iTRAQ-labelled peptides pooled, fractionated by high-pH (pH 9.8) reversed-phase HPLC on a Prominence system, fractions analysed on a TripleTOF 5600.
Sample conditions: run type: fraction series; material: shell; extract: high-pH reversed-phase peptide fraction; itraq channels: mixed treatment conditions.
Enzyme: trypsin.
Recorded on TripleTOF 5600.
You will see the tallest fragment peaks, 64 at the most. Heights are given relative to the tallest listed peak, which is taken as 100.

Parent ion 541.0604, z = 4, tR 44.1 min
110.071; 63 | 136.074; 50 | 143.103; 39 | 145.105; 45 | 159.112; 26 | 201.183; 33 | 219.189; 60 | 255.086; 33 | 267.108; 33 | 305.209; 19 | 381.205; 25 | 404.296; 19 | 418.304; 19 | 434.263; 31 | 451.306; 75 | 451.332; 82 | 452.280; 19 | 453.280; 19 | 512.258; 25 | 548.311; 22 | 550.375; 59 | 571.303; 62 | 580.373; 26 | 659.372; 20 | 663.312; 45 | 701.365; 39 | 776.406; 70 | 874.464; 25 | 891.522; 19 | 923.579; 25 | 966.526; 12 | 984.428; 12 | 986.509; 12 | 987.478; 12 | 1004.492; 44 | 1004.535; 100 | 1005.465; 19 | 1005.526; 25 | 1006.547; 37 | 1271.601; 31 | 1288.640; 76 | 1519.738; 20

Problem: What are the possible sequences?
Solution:
1) [+304.2054]-ENDLVEHFIPLVK[+304.2054] 0.95

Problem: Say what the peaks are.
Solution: {"b1": 434.263, "b3": 663.312, "b4": 776.406, "b6": 1004.535, "b7++": 571.303, "b8": 1288.640, "b9++": 701.365, "b6-H2O": 986.509, "b6-NH3": 987.478, "b8-NH3": 1271.601, "imm H": 110.071, "tag ion": 305.209}